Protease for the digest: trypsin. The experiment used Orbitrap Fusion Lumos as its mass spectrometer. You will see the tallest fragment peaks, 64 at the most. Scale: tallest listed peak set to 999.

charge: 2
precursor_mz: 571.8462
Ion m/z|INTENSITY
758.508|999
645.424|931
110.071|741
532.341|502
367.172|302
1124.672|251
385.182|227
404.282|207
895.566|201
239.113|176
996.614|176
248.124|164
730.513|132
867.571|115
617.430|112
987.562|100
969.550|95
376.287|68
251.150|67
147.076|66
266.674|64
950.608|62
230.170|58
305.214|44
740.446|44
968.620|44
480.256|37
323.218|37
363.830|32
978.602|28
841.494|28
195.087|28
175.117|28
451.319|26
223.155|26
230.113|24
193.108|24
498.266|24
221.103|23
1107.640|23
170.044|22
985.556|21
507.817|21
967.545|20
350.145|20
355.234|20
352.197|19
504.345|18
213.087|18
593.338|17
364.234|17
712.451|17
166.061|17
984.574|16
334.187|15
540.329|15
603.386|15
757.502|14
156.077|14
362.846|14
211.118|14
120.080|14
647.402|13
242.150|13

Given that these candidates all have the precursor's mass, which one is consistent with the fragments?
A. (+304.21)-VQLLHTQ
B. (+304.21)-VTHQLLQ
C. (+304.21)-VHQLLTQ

A fits best. How many b and y ions does each candidate match? 10 for A, 3 for B and 5 for C.

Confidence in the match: 99%
Peak annotations: y1 147.076; y2 248.124; y3 385.182; y4 498.266; b1 404.282; b2 532.341; b3 645.424; b4 758.508; b5 895.566; b6 996.614; y2-18 230.113; y3-18 367.172; y4-18 480.256; y5-18 593.338; b6-18 978.602; a1 376.287; a2 504.345; a3 617.430; a4 730.513; a5 867.571; a6 968.620; int(HT-28) 211.118; int(HT-18) 221.103; int(LH-28) 223.155; int(HT) 239.113; int(QL) 242.150; int(LH) 251.150; int(LHT-18) 334.187; int(LHT) 352.197; int(QLL) 355.234; int(LLH) 364.234; Imm-H 110.071; whole tag 305.214